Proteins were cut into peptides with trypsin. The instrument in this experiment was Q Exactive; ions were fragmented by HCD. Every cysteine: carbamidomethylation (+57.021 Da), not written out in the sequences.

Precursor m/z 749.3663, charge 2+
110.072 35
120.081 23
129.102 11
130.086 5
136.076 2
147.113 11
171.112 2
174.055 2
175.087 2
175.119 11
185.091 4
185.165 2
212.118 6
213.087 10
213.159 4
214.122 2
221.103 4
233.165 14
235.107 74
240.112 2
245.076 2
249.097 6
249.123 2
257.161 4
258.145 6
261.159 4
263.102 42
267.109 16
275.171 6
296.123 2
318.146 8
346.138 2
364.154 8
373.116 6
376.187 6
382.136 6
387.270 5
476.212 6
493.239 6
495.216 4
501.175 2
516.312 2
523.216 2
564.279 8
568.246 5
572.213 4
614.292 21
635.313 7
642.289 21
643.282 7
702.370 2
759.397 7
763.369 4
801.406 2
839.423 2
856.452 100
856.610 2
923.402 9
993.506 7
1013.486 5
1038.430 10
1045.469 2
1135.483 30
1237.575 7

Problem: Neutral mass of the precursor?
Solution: 1496.718 Da, where the mass equals 2 times (m/z − 1.00728).

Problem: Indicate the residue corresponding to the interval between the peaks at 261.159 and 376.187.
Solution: The match is aspartate (D): gap 115.028, residue mass 115.027.

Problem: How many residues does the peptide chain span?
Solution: 13 amino acid residues.

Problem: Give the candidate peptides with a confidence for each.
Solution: FLDEHPGGEEVLR
Confidence in the match: 0.90

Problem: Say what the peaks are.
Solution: y(1) (175.119) | y(3) (387.270) | y(4) (516.312) | y(6) (702.370) | y(7) (759.397) | y(8) (856.452) | y(9) (993.506) | y(11) (1237.575) | b(2) (261.159) | b(3) (376.187) | b(5) (642.289) | y(8)-17 (839.423) | a(2) (233.165) | a(5) (614.292) | int(DEH) (382.136) | int(LDEH) (495.216) | immonium H (110.072) | immonium F (120.081)

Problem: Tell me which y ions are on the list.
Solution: y1, y3, y4, y6, y7, y8, y9 and y11.

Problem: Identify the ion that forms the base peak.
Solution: What appears at m/z 856.452 is y(8), namely the last 8 residues (PGGEEVLR), charge 1+.

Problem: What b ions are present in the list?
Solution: b2, b3 and b5.

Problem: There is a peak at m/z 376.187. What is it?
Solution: Identity of m/z 376.187: b(3) - the first 3 residues (FLD), charge 1+.